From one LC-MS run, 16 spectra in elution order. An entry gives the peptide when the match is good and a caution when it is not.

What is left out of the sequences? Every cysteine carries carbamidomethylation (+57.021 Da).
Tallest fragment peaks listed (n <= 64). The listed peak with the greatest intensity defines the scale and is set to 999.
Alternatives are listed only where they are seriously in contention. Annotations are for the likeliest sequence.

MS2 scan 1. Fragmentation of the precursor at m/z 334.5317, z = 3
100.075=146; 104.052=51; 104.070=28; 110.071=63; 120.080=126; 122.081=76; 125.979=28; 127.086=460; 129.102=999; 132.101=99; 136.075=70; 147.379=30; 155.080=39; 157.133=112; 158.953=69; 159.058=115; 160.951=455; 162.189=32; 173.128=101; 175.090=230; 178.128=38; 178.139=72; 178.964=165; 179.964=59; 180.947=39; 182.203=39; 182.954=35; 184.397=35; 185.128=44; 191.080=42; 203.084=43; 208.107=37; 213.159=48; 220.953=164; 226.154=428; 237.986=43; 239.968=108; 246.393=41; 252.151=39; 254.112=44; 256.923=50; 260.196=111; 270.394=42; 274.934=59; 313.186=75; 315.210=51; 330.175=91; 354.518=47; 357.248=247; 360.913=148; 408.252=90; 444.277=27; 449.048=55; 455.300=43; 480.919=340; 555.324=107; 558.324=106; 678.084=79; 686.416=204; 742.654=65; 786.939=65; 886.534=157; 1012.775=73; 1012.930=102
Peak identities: 132.10 (y1+), 260.20 (y2+), 357.25 (y3+), 444.28 (y4+), 558.32 (y5+), 686.42 (y6+), 185.13 (b2+), 157.13 (a2+), 104.05 (Imm-M)
Candidate sequences:
#1 IAMKNSPKL (90%)
Molecular formula: C44H80N12O12S
Calculated mass: 1000.5739 Da
Intensity explained: 14%
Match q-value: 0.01
Protein: Transmembrane protein 144 (TMEM144, Q7Z5S9)
Observed mass: 1000.573 Da

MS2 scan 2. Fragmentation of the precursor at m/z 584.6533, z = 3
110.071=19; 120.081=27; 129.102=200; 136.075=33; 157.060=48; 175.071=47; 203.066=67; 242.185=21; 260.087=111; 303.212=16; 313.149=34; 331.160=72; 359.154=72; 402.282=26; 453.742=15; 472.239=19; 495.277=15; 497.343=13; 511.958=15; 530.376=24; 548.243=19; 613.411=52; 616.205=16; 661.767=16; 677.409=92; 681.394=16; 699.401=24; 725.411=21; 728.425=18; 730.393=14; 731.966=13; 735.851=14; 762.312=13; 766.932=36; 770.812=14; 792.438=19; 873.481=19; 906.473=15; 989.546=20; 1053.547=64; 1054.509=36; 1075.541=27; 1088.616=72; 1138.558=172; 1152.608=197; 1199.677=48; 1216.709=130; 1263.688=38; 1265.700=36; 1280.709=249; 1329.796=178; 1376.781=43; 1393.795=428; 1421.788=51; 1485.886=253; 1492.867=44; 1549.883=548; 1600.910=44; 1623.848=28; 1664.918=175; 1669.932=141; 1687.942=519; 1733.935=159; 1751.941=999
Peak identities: nothing assigned
Candidate sequences: unknown
Observed mass: 1750.938 Da

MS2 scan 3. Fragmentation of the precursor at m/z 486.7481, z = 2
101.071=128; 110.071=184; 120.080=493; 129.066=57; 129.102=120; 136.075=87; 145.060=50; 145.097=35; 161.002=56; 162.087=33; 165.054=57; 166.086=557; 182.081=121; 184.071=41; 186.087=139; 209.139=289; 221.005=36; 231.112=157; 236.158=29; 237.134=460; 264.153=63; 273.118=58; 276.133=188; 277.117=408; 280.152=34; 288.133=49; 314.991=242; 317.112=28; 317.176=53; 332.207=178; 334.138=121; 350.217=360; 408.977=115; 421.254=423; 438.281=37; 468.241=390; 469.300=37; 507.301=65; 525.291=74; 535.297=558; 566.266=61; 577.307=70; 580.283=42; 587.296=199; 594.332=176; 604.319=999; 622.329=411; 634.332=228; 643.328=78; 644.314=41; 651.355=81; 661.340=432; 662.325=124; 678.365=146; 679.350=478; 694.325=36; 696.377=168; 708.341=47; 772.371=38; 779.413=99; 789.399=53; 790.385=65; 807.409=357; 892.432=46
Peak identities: 166.09 (y1+), 237.13 (b2+), 350.22 (b3+), 421.25 (b4+), 535.30 (b5+), 622.33 (b6+), 679.35 (b7+), 807.41 (b8+), 276.13 (y2-H2O+), 277.12 (y2-NH3+), 334.14 (y3-NH3+), 332.21 (b3-H2O+), 604.32 (b6-H2O+), 661.34 (b7-H2O+), 662.33 (b7-NH3+), 789.40 (b8-H2O+), 790.39 (b8-NH3+), 209.14 (a2+), 507.30 (a5+), 594.33 (a6+), 651.36 (a7+), 779.41 (a8+), 145.06 (SG internal), 186.09 (AN internal), 273.12 (ANS internal), 101.07 (Imm-Q), 110.07 (Imm-H), 120.08 (Imm-F)
Candidate sequences:
#1 HVIANSGQF (98%)
Molecular formula: C43H65N13O13
Calculated mass: 971.4825 Da
Intensity explained: 72%
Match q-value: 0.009
Protein: Nck-associated protein 1-like (NCKAP1L, P55160)
Observed mass: 971.482 Da

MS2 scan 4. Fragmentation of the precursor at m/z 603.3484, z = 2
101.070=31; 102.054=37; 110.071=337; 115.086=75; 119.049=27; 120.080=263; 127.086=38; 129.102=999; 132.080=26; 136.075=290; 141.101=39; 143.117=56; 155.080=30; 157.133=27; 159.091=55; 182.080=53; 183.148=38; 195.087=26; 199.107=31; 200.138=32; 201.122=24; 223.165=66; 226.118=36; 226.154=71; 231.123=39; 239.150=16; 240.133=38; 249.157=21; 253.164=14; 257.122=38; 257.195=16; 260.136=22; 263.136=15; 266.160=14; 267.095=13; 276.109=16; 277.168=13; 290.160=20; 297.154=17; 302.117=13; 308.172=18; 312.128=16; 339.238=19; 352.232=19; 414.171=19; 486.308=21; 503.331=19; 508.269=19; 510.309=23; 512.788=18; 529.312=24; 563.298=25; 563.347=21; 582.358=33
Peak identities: nothing assigned
Candidate sequences: unassigned
Observed mass: 1204.682 Da

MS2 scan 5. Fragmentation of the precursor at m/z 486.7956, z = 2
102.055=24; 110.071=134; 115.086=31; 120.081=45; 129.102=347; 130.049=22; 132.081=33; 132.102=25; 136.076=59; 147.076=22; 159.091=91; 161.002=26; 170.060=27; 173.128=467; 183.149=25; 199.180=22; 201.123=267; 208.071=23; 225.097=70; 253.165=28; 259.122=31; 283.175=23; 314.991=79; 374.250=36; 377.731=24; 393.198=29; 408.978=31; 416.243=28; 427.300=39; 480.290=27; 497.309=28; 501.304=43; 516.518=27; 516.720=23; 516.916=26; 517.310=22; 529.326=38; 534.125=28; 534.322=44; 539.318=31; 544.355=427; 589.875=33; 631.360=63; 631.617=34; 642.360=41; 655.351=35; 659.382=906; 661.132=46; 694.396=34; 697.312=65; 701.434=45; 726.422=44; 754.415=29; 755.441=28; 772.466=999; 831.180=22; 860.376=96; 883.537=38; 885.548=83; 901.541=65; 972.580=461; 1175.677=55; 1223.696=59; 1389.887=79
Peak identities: 374.25 (y3+), 544.36 (y5+), 659.38 (y6+), 772.47 (y7+), 885.55 (y8+), 201.12 (b2+), 883.54 (b8+), 642.36 (y6-NH3+), 755.44 (y7-NH3+), 377.73 (y7-H2O++), 173.13 (a2+), 972.58 (prec+)
Candidate sequences:
#1 SLIDGIKRA (98%)
Molecular formula: C42H77N13O13
Calculated mass: 971.5764 Da
Intensity explained: 61%
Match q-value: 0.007
Protein: Adenosylhomocysteinase (AHCY, P23526)
Observed mass: 971.577 Da

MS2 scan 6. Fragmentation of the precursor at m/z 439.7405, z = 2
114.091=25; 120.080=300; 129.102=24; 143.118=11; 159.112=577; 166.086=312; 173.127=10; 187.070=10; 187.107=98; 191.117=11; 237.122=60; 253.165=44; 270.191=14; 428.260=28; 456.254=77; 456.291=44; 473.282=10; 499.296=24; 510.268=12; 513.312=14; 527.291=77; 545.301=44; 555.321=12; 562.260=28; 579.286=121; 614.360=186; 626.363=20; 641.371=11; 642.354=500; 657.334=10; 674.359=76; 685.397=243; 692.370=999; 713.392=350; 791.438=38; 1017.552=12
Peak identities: 166.09 (y1+), 237.12 (y2+), 579.29 (y5+), 692.37 (y6+), 791.44 (y7+), 187.11 (b2+), 456.29 (b4+), 513.31 (b5+), 642.35 (b6+), 713.39 (b7+), 562.26 (y5-NH3+), 674.36 (y6-H2O+), 159.11 (a2+), 614.36 (a6+), 685.40 (a7+), 187.07 (GE internal), 270.19 (IR internal), 456.25 (IRGE internal), 120.08 (Imm-F)
Candidate sequences:
#1 SVIRGEAF (98%)
Molecular formula: C39H63N11O12
Calculated mass: 877.4658 Da
Intensity explained: 91%
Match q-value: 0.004
Observed mass: 877.466 Da

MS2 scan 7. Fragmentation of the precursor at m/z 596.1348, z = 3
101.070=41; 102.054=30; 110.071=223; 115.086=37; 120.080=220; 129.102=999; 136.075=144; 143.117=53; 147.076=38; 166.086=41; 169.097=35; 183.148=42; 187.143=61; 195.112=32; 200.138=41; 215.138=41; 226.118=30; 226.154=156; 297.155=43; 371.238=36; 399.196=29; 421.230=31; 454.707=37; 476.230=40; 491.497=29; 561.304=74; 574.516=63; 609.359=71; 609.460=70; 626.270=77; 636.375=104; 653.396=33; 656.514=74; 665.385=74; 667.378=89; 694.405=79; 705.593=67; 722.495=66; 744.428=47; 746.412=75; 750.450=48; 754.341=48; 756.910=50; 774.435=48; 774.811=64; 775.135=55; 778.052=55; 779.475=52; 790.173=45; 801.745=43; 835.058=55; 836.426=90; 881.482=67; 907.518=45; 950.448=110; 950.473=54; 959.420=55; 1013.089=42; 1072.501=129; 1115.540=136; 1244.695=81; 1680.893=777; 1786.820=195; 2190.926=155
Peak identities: nothing assigned
Candidate sequences: unidentified
Observed mass: 1785.383 Da

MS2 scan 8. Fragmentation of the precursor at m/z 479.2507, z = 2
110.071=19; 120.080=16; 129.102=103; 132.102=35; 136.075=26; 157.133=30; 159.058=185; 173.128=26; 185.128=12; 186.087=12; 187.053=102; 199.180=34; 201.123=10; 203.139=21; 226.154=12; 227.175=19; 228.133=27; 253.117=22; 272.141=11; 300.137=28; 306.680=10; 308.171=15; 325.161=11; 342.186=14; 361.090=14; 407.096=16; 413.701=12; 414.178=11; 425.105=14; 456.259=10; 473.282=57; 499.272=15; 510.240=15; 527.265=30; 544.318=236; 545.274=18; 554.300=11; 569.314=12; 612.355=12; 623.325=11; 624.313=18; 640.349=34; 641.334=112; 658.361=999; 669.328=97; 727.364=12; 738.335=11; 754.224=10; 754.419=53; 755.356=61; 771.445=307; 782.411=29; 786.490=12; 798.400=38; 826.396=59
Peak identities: nothing assigned
Candidate sequences: not identified
Observed mass: 956.487 Da

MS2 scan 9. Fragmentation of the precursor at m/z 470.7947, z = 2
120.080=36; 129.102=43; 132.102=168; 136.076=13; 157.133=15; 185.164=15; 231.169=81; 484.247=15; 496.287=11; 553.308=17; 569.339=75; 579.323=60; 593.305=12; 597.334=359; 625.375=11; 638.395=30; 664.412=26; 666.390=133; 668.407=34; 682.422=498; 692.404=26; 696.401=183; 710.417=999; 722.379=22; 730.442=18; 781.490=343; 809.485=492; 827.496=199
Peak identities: 132.10 (y1+), 231.17 (y2+), 730.44 (y6+), 827.50 (y7+), 496.29 (b4+), 597.33 (b5+), 710.42 (b6+), 809.49 (b7+), 579.32 (b5-H2O+), 692.40 (b6-H2O+), 569.34 (a5+), 682.42 (a6+), 781.49 (a7+), 484.25 (PRET internal), 696.40 (PRETLV internal)
Candidate sequences:
#1 IPRETLVL (95%)
Molecular formula: C43H77N11O12
Calculated mass: 939.5753 Da
Intensity explained: 90%
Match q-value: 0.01
Protein: Cytochrome P450 20A1 (CYP20A1, Q6UW02)
Observed mass: 939.575 Da

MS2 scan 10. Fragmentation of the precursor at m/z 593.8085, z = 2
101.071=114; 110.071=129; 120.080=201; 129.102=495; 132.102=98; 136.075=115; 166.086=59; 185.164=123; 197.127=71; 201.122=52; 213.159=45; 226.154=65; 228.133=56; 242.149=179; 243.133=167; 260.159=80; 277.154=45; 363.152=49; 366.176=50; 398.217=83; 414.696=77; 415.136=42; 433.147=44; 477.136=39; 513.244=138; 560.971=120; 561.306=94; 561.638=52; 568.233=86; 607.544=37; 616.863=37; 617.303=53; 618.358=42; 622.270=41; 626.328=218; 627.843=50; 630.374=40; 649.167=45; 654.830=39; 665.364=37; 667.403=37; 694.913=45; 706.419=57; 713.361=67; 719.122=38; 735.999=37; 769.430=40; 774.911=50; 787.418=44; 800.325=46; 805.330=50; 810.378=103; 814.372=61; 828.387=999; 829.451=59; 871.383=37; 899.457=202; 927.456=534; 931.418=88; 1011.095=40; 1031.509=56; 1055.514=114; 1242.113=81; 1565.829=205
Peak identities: 132.10 (y1+), 260.16 (y2+), 398.22 (b3+), 513.24 (b4+), 626.33 (b5+), 713.36 (b6+), 828.39 (b7+), 414.70 (b7++), 927.46 (b8+), 1055.51 (b9+), 242.15 (y2-H2O+), 243.13 (y2-NH3+), 810.38 (b7-H2O+), 899.46 (a8+), 201.12 (IS internal), 228.13 (VQ internal), 366.18 (LHD internal), 101.07 (Imm-Q), 110.07 (Imm-H), 120.08 (Imm-F)
Candidate sequences:
#1 FLHDISDVQL (98%)
Molecular formula: C54H83N13O17
Calculated mass: 1185.6030 Da
Intensity explained: 55%
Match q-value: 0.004
Protein: Ceramide synthase 1 (CERS1, P27544)
Observed mass: 1185.602 Da

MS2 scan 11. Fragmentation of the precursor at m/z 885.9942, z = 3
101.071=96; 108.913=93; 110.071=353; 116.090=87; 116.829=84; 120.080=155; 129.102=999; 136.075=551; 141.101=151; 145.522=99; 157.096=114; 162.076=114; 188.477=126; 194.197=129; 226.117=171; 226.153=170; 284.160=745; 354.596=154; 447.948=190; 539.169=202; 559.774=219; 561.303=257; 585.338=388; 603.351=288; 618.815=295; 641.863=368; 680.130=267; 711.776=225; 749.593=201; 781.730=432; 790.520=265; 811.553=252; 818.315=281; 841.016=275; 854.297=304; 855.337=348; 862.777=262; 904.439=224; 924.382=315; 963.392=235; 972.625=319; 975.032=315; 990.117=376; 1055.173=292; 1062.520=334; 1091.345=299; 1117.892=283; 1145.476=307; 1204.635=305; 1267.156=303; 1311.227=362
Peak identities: nothing assigned
Candidate sequences: unknown
Observed mass: 2654.961 Da

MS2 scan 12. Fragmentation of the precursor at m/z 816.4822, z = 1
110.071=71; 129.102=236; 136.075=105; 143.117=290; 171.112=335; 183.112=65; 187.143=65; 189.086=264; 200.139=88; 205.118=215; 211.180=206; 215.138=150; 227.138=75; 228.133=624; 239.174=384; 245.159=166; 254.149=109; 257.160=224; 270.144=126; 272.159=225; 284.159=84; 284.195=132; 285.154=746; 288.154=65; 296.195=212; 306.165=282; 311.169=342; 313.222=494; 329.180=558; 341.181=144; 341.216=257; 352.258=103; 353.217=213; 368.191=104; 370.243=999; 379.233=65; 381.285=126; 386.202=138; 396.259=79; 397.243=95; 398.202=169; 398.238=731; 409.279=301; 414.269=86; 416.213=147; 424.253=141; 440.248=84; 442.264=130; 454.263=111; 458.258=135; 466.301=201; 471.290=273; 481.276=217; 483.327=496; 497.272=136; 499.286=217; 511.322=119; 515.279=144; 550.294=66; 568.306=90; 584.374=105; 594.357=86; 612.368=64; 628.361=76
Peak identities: 205.12 (y2+), 306.17 (y3+), 171.11 (b2+), 284.20 (b3+), 341.22 (b4+), 398.24 (b5+), 511.32 (b6+), 612.37 (b7+), 288.15 (y3-H2O+), 458.26 (y5-H2O+), 515.28 (y6-H2O+), 628.36 (y7-H2O+), 594.36 (b7-H2O+), 143.12 (a2+), 313.22 (a4+), 370.24 (a5+), 483.33 (a6+), 584.37 (a7+), 228.13 (IGG internal), 254.15 (GLT-H2O internal), 272.16 (GLT internal), 329.18 (GGLT internal)
Candidate sequences:
#1 GIIGGLTSV (90%)
Molecular formula: C36H65N9O12
Calculated mass: 815.4753 Da
Intensity explained: 48%
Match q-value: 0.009
Protein: Intermembrane lipid transfer protein VPS13D (VPS13D, Q5THJ4)
Observed mass: 815.475 Da

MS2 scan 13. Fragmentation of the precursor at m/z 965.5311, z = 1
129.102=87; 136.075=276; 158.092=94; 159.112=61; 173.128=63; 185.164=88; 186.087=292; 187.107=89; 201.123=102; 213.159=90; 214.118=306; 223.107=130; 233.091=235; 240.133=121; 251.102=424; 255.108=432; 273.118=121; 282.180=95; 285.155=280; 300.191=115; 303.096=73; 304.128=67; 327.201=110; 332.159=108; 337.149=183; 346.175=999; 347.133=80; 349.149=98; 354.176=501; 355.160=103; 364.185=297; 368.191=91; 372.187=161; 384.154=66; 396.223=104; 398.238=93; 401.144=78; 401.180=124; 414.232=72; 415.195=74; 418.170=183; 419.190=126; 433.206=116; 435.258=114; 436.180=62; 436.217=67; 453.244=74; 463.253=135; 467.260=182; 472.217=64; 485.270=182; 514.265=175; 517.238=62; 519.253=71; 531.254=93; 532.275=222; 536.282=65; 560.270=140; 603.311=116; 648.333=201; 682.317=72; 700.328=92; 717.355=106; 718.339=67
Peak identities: 251.10 (b2+), 364.19 (b3+), 463.25 (b4+), 648.33 (b6+), 213.16 (y2-H2O+), 300.19 (y3-H2O+), 485.27 (y5-H2O+), 560.27 (b5-NH3+), 717.36 (b7-H2O+), 718.34 (b7-NH3+), 223.11 (a2+), 435.26 (a4+), 255.11 (NAS-H2O internal), 273.12 (NAS internal), 285.16 (VNA internal), 327.20 (IVN internal), 372.19 (VNAS internal), 398.24 (IVNA internal), 414.23 (SIVN internal), 136.08 (Imm-Y)
Candidate sequences:
#1 YSIVNASVL (85%)
Molecular formula: C44H72N10O14
Calculated mass: 964.5229 Da
Intensity explained: 36%
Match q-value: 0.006
Protein: Serine/threonine-protein kinase Sgk3 (SGK3, Q96BR1)
Observed mass: 964.524 Da

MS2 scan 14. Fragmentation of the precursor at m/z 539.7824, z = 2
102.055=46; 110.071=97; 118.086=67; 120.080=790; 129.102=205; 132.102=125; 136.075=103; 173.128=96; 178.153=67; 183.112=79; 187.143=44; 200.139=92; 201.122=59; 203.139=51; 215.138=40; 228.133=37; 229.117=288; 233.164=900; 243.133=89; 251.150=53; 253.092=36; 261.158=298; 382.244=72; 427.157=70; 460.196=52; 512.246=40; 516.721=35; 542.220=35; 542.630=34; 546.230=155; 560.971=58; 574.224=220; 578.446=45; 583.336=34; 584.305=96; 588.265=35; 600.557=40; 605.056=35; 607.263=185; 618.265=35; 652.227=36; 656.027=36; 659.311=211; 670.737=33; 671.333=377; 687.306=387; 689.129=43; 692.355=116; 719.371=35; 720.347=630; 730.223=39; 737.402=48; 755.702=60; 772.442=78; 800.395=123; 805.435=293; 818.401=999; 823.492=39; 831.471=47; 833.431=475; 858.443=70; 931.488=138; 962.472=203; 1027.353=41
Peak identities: 132.10 (y1+), 382.24 (y3+), 584.31 (y5+), 671.33 (y6+), 818.40 (y7+), 931.49 (y8+), 261.16 (b2+), 800.40 (y7-H2O+), 233.16 (a2+), 251.15 (HL internal), 253.09 (DH internal), 427.16 (SSDH internal), 110.07 (Imm-H), 120.08 (Imm-F)
Candidate sequences:
#1 FLFSSDHLI (98%)
Molecular formula: C52H75N11O14
Calculated mass: 1077.5495 Da
Intensity explained: 44%
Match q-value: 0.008
Protein: Unconventional myosin-Ib (MYO1B, O43795)
Observed mass: 1077.550 Da

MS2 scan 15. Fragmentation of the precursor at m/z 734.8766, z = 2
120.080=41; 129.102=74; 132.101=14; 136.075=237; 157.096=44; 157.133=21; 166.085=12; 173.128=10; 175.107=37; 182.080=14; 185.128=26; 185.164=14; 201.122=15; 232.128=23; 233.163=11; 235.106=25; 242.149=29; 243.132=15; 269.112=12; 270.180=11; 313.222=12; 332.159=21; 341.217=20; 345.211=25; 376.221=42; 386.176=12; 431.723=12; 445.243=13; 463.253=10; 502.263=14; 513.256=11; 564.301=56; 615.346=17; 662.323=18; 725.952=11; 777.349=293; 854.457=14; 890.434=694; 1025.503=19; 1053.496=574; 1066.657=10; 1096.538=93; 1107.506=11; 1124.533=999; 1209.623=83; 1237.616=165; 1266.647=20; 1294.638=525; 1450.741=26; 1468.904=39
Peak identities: 175.11 (y2+), 232.13 (y3+), 345.21 (y4+), 386.18 (b3+), 662.32 (b5+), 777.35 (b6+), 890.43 (b7+), 1053.50 (b8+), 1124.53 (b9+), 1237.62 (b10+), 1294.64 (b11+), 157.10 (y2-H2O+), 1107.51 (b9-NH3+), 1025.50 (a8+), 1096.54 (a9+), 1209.62 (a10+), 1266.65 (a11+), 157.13 (AI-CO internal), 185.13 (AI internal), 235.11 (YA internal), 242.15 (AIG internal), 270.18 (IGV internal), 341.22 (AIGV internal), 136.08 (Imm-Y)
Candidate sequences:
#1 RNDYLDIYAIGVG (99%)
Molecular formula: C66H101N17O21
Calculated mass: 1467.7358 Da
Intensity explained: 88%
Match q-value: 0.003
Protein: Complement C2 (C2, P06681)
Observed mass: 1467.739 Da

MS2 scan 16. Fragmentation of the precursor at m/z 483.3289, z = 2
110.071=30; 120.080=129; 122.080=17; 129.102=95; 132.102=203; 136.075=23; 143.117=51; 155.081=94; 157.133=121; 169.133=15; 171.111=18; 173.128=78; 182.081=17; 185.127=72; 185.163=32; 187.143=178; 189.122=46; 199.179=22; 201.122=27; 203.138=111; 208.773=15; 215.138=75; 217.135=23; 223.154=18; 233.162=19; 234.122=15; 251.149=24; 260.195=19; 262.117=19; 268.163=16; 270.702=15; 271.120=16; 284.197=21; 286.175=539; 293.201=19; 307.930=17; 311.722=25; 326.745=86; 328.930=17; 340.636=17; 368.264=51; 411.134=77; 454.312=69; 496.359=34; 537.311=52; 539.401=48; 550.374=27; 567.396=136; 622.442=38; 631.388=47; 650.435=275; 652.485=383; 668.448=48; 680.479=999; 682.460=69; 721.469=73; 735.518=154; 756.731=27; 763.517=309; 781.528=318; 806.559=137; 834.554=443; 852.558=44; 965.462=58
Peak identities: nothing assigned
Candidate sequences: unidentified
Observed mass: 964.643 Da

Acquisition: PMA-differentiated THP-1 cells infected with BCG-GFP; lysis, immunoprecipitation with W6/32 (HLA class I), acid elution, RP-HPLC cleanup into two pooled fractions (odd/even); nanoLC-MS/MS on Orbitrap Fusion Lumos, HCD, searched with no enzyme specificity. Recorded for this sample: organism: Homo sapiens infected with Mycobacterium bovis BCG; strain: THP-1; material: macrophage-like cells (PMA-differentiated); treatment: infection with BCG-GFP; extract: HLA class I-bound peptides (W6/32 immunoprecipitation); fraction: pooled even HPLC fractions. Digestion: none; peptides measured without protease treatment. Mass spectrometer used: Orbitrap Fusion Lumos.